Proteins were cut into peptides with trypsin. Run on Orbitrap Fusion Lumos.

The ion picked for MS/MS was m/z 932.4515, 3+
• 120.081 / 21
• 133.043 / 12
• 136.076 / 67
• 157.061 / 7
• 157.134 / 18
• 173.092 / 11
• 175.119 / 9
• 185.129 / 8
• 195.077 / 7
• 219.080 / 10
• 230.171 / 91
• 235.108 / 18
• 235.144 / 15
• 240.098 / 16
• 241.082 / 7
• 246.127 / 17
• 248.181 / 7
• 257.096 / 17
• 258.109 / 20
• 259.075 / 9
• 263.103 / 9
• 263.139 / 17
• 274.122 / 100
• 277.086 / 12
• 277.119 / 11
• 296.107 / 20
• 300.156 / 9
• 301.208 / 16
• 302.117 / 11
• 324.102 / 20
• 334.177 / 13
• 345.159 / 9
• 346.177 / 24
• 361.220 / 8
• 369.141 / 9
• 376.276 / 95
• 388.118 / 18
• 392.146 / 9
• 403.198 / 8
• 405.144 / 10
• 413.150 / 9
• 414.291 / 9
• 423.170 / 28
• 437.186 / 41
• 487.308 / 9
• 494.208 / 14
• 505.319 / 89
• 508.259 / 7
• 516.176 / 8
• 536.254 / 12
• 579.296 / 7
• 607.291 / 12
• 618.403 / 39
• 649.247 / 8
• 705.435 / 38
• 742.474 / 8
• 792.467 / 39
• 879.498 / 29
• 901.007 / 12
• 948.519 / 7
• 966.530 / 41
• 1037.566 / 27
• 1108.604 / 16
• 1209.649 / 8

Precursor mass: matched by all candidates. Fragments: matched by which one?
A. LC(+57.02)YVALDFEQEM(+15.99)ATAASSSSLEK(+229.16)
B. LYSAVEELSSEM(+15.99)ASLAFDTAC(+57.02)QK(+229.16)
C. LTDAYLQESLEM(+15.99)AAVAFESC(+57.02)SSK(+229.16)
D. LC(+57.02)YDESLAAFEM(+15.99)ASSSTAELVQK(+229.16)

Choice A (LC(+57.02)YVALDFEQEM(+15.99)ATAASSSSLEK(+229.16)).

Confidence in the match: secure, 99%
Fragment annotation: y1+ at 376.28; y2+ at 505.32; y3+ at 618.40; y4+ at 705.44; y5+ at 792.47; y6+ at 879.50; y7+ at 966.53; y8+ at 1037.57; y9+ at 1108.60; y10+ at 1209.65; b2+ at 274.12; b3+ at 437.19; b4+ at 536.25; b5+ at 607.29; y2-H2O+ at 487.31; y7-H2O+ at 948.52; a2+ at 246.13; a4+ at 508.26; a5+ at 579.30; internal-AL-CO at 157.13; internal-AT at 173.09; internal-AL at 185.13; internal-M(+15.99)A at 219.08; internal-DF-CO at 235.11; internal-YV-CO at 235.14; internal-EQ-H2O at 240.10; internal-EQ at 258.11; internal-EM(+15.99)-H2O at 259.08; internal-DF at 263.10; internal-YV at 263.14; internal-EM(+15.99) at 277.09; internal-FE at 277.12; internal-C(+57.02)Y-CO at 296.11; internal-ALD at 300.16; internal-C(+57.02)Y at 324.10; internal-YVA at 334.18; internal-DFE at 392.15; internal-QEM(+15.99) at 405.14; internal-C(+57.02)YV at 423.17; internal-C(+57.02)YVA at 494.21; imm F at 120.08; imm C(cam) at 133.04; imm Y at 136.08; intact tag at 230.17